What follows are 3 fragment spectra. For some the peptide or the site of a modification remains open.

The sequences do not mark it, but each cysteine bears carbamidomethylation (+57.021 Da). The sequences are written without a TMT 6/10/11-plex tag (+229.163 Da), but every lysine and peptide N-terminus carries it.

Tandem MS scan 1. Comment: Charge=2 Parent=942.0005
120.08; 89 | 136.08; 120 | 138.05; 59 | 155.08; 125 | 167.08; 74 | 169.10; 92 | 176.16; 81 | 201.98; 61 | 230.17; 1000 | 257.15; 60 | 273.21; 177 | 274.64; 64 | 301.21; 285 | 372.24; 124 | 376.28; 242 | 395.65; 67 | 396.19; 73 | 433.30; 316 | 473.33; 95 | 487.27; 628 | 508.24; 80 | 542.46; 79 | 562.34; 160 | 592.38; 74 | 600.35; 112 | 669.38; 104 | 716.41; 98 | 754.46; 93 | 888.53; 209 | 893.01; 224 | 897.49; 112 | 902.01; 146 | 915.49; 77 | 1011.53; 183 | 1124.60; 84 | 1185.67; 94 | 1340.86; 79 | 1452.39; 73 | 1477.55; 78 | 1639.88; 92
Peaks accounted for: 376.28 y1, 433.30 y2, 562.34 y3, 888.53 y6, 301.21 b1, 372.24 b2, 487.27 b3, 600.35 b4, 1185.67 y9-H3PO4, 669.38 b5-H3PO4, 897.49 b7-H3PO4, 1011.53 b8-H3PO4, 1124.60 b9-H3PO4, 273.21 a1, 893.01 precursor-H3PO4²⁺, 230.17 intact tag
Interpretation: AADIS[Phospho]LDNLVEGK
ID confidence: 99%
PTMs: phosphorylation on S5
Chemical formula: C73[13C]8H138N17[15N]2O29P
Error: +0.5 ppm
Cleavages seen: 8 of 12
Observed mass: 1881.986 Da

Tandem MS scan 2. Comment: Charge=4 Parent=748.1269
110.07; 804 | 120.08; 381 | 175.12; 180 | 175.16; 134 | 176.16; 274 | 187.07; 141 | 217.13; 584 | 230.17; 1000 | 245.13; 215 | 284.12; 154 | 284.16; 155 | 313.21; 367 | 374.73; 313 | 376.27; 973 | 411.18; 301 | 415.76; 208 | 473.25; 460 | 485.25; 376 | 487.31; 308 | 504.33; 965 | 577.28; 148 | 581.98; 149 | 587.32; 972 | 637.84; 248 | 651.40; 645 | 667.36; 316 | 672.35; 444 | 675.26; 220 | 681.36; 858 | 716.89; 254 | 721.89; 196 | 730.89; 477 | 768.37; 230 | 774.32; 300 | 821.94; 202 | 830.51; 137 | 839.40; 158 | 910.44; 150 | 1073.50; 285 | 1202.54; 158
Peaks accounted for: 376.27 y1, 504.33 y2, 651.40 y3, 374.73 y4²⁺, 473.25 b2, 830.51 b3, 415.76 b3²⁺, 587.32 b6²⁺, 637.84 b7²⁺, 681.36 b8²⁺, 730.89 b9²⁺, 487.31 y2-NH3, 672.35 b8-H2O²⁺, 721.89 b9-H2O²⁺, 821.94 b11-H3PO4²⁺, 187.07 int EG, 217.13 int PF-CO, 245.13 int PF, 284.12 int GEP, 120.08 immonium F, 230.17 intact tag
Interpretation: QDKPMDTSVLS[Phospho]EEGGEPFQK
ID confidence: 65%
Other contenders: QDKPMDTS[Phospho]VLSEEGGEPFQK, 30%
Localization is not certain.
Observed mass: 2988.478 Da

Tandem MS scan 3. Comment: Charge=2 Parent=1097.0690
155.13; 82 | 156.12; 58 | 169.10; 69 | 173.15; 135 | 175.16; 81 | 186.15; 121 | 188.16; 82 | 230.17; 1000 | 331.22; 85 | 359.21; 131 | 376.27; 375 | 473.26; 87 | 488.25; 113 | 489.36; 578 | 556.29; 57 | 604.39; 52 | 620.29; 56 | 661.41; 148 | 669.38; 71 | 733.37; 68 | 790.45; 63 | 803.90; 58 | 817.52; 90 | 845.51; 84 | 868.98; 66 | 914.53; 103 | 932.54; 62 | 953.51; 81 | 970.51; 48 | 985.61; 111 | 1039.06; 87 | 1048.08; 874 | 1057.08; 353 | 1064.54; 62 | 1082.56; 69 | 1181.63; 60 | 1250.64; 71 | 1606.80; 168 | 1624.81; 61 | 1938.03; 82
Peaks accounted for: 376.27 y1, 489.36 y2, 604.39 y3, 661.41 y4, 790.45 y5, 953.51 y6, 1082.56 y7, 1181.63 y8, 359.21 b1, 488.25 b2, 845.51 b3, 1064.54 y7-H2O, 1250.64 y9-H3PO4, 868.98 y11-H3PO4²⁺, 914.53 b4-H3PO4, 1606.80 b10-H3PO4, 803.90 b10-H3PO4²⁺, 331.22 a1, 817.52 a3, 1048.08 precursor-H3PO4²⁺, 230.17 intact tag
Interpretation: EEKS[Phospho]VEYEGDLK
ID confidence: 99%
PTMs: phosphorylation on S4
Chemical formula: C85[13C]12H157N17[15N]3O34P
Error: +0.6 ppm
Cleavages seen: 11 of 11
Observed mass: 2192.123 Da

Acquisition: The sample comes from Homo sapiens. The protease here was trypsin. Data were collected on Q Exactive.